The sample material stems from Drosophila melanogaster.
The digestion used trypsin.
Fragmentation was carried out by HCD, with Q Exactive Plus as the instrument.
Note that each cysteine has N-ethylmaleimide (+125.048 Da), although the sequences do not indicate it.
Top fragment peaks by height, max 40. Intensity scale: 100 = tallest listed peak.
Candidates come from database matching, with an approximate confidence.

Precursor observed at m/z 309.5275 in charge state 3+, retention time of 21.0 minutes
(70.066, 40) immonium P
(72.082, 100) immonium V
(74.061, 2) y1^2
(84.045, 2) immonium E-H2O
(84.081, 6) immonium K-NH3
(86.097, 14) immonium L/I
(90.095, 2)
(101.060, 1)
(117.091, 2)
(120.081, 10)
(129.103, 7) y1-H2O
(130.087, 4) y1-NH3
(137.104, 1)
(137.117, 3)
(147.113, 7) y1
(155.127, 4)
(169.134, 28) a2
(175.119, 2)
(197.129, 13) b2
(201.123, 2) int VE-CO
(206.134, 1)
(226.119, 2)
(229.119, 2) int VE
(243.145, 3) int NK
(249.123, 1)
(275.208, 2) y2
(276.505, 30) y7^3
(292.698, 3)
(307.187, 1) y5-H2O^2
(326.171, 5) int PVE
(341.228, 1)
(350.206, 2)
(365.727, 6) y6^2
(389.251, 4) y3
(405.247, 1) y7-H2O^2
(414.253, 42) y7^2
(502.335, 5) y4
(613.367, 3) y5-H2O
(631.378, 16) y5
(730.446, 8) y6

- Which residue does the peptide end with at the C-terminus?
  Lysine [K].

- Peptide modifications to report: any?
  Nope.

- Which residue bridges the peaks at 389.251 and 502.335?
  Observed 113.084, residue mass 113.084, matched to leucine or isoleucine (L/I).

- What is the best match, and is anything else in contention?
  {"VPVEINKK": "99%"}